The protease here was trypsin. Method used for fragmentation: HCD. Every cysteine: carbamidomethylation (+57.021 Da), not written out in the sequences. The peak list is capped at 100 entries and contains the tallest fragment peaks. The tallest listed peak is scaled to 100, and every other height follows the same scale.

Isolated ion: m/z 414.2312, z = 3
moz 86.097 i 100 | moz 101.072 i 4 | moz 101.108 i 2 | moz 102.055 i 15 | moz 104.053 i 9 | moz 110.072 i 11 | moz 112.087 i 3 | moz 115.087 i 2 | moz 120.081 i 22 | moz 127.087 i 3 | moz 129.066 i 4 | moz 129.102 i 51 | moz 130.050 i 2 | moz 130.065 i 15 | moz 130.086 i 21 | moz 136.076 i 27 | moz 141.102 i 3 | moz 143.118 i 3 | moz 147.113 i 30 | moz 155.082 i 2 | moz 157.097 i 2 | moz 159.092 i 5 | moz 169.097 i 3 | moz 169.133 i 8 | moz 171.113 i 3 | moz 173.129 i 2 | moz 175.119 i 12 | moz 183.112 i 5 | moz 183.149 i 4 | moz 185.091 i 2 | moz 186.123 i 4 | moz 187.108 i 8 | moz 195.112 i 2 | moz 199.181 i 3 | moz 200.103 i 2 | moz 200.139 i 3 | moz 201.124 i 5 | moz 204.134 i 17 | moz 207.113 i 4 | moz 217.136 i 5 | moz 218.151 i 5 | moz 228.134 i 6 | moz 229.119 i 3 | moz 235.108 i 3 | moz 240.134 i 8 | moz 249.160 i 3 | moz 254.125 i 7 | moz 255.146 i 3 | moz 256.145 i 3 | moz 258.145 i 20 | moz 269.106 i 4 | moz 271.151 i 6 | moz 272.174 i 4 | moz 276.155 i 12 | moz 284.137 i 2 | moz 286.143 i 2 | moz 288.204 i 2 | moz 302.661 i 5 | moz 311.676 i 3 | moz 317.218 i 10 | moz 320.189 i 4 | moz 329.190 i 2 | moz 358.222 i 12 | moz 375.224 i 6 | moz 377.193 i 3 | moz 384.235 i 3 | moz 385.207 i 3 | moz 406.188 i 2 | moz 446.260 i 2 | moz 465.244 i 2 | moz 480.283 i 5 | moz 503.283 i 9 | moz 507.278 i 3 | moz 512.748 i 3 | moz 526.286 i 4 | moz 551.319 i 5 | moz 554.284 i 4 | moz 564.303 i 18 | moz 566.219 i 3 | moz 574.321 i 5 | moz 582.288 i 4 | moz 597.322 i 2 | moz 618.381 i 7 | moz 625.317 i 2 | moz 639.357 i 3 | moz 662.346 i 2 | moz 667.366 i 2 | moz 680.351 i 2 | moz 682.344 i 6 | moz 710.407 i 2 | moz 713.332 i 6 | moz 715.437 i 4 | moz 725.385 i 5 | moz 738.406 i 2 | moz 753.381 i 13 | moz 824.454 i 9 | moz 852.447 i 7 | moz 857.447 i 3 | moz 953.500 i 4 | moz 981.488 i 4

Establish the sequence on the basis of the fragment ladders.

Precursor at m/z 414.2312 and 3+, hence neutral mass 1239.672 Da.

y ladder (C-terminus first), start = water + proton (19.018):
y1 147.113: +128.095 = K
y2 276.155: +129.042 = E
y3 375.224: +99.069 = V
y4 446.260: +71.036 = A
y5 503.283: +57.023 = G
y6 574.321: +71.038 = A
y8 857.447: +283.126 = a gap that could be P + W
Between the last y ion and the whole peptide (MH+): 383.23 = an unassigned stretch

b ladder from the N-terminus, baseline proton = 1.007:
b2 228.134: +227.127 = a gap that could be A + R, or L/I + N, or Q + V
b3 384.235: +156.101 = R
b5 667.366: +283.131 = a gap that could be P + W
b6 738.406: +71.040 = A

Reading, N- to C-terminus: (227.127 Da)R(283.131 Da)AGAVEK (unresolved stretches are given as masses).

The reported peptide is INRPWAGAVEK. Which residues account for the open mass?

227.127 Da is IN, whose residues add up to 227.127.
283.131 Da is PW, whose residues add up to 283.132.
Whole peptide: calculated 1239.672 Da, measured 1239.672.

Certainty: 99%
Fragment annotation:
86.10,Imm-L/I
101.11,Imm-K
102.06,Imm-E
112.09,Imm-R-NH3
129.10,y1-H2O
130.09,y1-NH3
147.11,y1
159.09,Imm-W
200.10,internal-AGA
200.14,a2
228.13,b2
258.15,y2-H2O
276.16,y2
375.22,y3
384.24,b3
446.26,y4
503.28,y5
507.28,y9 2+
554.28,internal-NRPW
564.30,y10 2+
574.32,y6
667.37,b5
710.41,a6
738.41,b6
857.45,y8
Probable co-eluting peptide: MKETAEAYLGK, 3+, precursor 414.21. Ions: y2 204.13, y3 317.22, y4 480.28, y5 551.32, y8 852.45, y9 981.49